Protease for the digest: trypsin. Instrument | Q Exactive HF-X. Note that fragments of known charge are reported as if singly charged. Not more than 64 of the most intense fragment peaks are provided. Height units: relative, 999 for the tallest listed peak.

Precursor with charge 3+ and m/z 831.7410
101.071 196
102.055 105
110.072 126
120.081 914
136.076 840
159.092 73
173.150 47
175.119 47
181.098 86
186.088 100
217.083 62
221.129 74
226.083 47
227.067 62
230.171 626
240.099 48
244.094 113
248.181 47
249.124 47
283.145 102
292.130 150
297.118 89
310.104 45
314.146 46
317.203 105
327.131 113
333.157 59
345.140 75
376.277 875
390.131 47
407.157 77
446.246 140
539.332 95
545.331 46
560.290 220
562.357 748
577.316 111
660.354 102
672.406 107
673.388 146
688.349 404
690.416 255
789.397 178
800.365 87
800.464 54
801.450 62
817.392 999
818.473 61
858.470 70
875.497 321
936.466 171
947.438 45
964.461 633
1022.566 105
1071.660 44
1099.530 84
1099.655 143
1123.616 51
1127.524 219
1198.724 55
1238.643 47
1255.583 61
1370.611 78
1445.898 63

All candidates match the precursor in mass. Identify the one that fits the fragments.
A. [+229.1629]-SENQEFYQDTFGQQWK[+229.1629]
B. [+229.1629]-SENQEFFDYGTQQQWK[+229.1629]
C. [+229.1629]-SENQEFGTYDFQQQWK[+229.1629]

[+229.1629]-SENQEFYQDTFGQQWK[+229.1629], candidate A. b and y ions matched: 17 for A, 10 for B and 10 for C.

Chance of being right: 99%
Assigned peaks: 376.277 (y1), 562.357 (y2), 690.416 (y3), 818.473 (y4), 875.497 (y5), 1022.566 (y6), 1123.616 (y7), 1238.643 (y8), 317.203 (b1), 446.246 (b2), 560.290 (b3), 688.349 (b4), 817.392 (b5), 964.461 (b6), 1127.524 (b7), 1255.583 (b8), 1370.611 (b9), 545.331 (y2-NH3), 672.406 (y3-H2O), 673.388 (y3-NH3), 800.464 (y4-H2O), 801.450 (y4-NH3), 858.470 (y5-NH3), 800.365 (b5-NH3), 947.438 (b6-NH3), 660.354 (a4), 789.397 (a5), 936.466 (a6), 1099.530 (a7), 186.088 (int(GQ)), 217.083 (int(DT)), 221.129 (int(TF-CO)), 226.083 (int(EN-H2O)), 244.094 (int(EN)), 249.124 (int(TF)), 292.130 (int(YQ)), 314.146 (int(GQQ)), 327.131 (int(QDT-H2O)), 333.157 (int(FGQ)), 345.140 (int(QDT)), 407.157 (int(YQD)), 101.071 (immonium Q), 102.055 (immonium E), 120.081 (immonium F), 136.076 (immonium Y), 159.092 (immonium W), 230.171 (whole tag)